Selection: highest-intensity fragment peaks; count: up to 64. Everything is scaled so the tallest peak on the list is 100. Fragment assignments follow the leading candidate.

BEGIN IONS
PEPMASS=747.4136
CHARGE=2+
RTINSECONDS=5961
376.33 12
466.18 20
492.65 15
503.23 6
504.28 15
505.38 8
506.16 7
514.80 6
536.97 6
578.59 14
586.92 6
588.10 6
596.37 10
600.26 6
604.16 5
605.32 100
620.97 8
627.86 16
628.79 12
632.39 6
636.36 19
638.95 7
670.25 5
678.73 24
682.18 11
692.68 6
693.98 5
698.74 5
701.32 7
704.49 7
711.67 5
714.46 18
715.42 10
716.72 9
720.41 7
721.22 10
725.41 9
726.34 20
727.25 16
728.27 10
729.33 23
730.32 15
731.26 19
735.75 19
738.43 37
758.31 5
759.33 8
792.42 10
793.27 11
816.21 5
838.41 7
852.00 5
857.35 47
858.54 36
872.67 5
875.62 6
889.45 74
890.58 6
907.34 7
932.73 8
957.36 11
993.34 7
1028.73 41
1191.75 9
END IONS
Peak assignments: 466.18 y4, 636.36 y5 +K(ac), 792.42 y7 +GV, 889.45 y8 +P, 605.32 b3 +(tmt)-EFV, 759.33 b5 +PG, 1028.73 b7 +VK(ac), 1191.75 b8 +Y, 596.37 b8^2, 682.18 b10^2 +GN, 738.43 precursor-18^2, 890.58 y8 iso1
Candidates, best first:
1. (tmt)-EFVPGVK(ac)YGNI: high
Backbone bonds with an ion: 7 of 10 | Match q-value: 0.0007 | Source protein: Polyadenylate-binding protein-interacting protein 2 (PAIP2, Q9BPZ3) | Protein positions: 117-127 | Species: Homo sapiens | Precursor neutral mass: 1492.813 Da | Residues the ladder does not order: E1-V3, G9-N10

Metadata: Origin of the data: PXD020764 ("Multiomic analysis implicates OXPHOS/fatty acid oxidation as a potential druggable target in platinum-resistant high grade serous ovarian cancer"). The sample was obtained from Homo sapiens. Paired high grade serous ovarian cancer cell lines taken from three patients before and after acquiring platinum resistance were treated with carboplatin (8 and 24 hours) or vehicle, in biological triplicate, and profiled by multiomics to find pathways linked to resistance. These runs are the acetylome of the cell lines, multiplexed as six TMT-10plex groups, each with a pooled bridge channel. Cell lysates digested, acetyl-lysine peptides enriched with an antibody, TMT-10plex labelled with a pooled bridge channel, analysed by LC-MS/MS on an Orbitrap Fusion. The sample: material: cells; health: high grade serous ovarian cancer; extract: acetyl-lysine peptide enrichment (acetylome); multiplexed conditions: cell line pairs (platinum-sensitive and resistant), carboplatin 8 h, 24 h or vehicle, plus bridge channel. Proteolytic enzyme: trypsin. Acquisition details: instrument Orbitrap Fusion, fragmentation CID. Low-resolution MS/MS; allow 0.5 m/z on fragment masses.